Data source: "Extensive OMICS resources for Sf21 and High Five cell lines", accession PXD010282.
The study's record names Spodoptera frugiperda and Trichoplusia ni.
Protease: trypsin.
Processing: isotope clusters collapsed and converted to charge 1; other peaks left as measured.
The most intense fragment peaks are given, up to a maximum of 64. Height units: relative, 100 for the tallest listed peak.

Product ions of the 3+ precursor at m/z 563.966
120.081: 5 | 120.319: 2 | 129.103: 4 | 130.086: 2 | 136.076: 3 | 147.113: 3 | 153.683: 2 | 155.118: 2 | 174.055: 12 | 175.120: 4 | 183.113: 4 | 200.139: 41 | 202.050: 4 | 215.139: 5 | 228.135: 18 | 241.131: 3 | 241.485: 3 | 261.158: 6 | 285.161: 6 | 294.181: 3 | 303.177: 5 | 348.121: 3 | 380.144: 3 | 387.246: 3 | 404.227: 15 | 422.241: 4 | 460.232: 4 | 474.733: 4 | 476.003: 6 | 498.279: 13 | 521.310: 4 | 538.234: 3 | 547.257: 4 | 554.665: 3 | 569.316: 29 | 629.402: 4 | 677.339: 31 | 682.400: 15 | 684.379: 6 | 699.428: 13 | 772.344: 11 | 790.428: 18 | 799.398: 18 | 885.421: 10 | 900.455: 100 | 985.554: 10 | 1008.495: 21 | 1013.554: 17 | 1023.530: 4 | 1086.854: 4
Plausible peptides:
* RVNQAIW(diox)LLC(cam)TGAR [strong, 90%]
Modifications: dioxidation on W7 and carbamidomethylation on C10; Elemental formula: C72H120N24O21S; Calculated mass: 1688.8781 Da; Matched intensity: 37%; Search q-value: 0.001; Precursor neutral mass: 1688.876 Da; Order not fixed by the main ion series: R1-Q4, L9-C10, G12-A13
Annotation: 677.339 is y6; 569.316 is b5; 1008.495 is y8; 790.428 is y7; 1013.554 is b8; 682.400 is b6; 404.227 is y4; 498.279 is b4; 985.554 is a8; 285.161 is b5++; 303.177 is y3; 120.081 is b2-NH3++; 175.120 is y1; 241.131 is b4-NH3++